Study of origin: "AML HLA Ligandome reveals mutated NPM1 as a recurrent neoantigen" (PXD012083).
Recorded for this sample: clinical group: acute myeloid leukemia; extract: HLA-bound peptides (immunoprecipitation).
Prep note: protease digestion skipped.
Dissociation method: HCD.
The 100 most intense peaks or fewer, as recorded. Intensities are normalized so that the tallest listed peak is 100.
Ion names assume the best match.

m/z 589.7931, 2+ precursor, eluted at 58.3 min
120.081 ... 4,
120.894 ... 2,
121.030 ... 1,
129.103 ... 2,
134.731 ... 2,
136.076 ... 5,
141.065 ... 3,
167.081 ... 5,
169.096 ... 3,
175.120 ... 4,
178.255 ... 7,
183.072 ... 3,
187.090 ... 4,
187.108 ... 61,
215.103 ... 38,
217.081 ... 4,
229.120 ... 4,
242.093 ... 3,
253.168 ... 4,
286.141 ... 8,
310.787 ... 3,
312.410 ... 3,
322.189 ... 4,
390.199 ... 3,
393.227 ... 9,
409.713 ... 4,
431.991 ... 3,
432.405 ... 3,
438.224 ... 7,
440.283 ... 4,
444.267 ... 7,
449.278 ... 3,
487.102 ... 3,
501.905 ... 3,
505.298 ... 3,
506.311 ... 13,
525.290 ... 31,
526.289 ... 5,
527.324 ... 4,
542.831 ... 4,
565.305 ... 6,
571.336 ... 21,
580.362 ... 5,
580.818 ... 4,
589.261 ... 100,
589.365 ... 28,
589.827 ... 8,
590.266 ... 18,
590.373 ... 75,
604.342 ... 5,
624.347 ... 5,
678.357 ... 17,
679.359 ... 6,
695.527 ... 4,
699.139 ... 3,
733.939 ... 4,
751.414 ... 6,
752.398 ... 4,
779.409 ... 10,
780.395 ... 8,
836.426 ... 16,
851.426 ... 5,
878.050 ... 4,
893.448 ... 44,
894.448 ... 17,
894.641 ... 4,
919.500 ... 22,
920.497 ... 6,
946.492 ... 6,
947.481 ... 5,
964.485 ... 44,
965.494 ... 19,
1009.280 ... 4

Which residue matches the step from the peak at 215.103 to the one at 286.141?
Taking the difference yields 71.038, in agreement with alanine (A), residue mass 71.037.

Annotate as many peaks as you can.
175.12 → y(1) +R
322.19 → y(2) +F
393.23 → y(3) +A
506.31 → y(4) +I
678.36 → y(6) +GD
779.41 → y(7) +T
836.43 → y(8) +G
893.45 → y(9) +G
964.49 → y(10) +A
215.10 → b(2) +DV
286.14 → b(3) +A
409.71 → y(8)-H2O 2+
438.22 → y(9)-H2O 2+
946.49 → y(10)-H2O
187.11 → a(2)
229.12 → internal-DI
120.08 → immonium F
679.36 → y(6) isotope
894.45 → y(9) isotope
965.49 → y(10) isotope

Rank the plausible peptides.
DVAGGTGDIAFR - confident, 99%